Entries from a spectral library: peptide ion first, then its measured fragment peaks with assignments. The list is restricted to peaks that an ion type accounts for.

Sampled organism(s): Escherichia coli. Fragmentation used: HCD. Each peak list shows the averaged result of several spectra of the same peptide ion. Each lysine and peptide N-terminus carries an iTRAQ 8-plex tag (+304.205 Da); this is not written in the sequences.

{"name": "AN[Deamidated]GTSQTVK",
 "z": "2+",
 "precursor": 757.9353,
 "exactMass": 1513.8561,
 "ms2": [[305.211, 25, "whole tag"], [348.254, 8, "a(1)"], [376.249, 68, "b(1)"], [451.318, 62, "y(1)"], [491.277, 100, "b(2)"], [548.298, 10, "b(3)"], [550.387, 13, "y(2)"], [649.349, 10, "b(4)"], [651.436, 12, "y(3)"], [718.368, 6, "b(5)-18"], [736.377, 8, "b(5)"], [748.929, 9, "precursor-18^2"], [836.435, 5, "a(6)"], [864.438, 14, "b(6)"], [947.478, 14, "b(7)-18"], [965.486, 11, "b(7)"], [1024.596, 30, "y(7)"], [1046.548, 8, "b(8)-18"], [1064.555, 10, "b(8)"], [1139.626, 15, "y(8)"]]}
Posterior probability: 0.99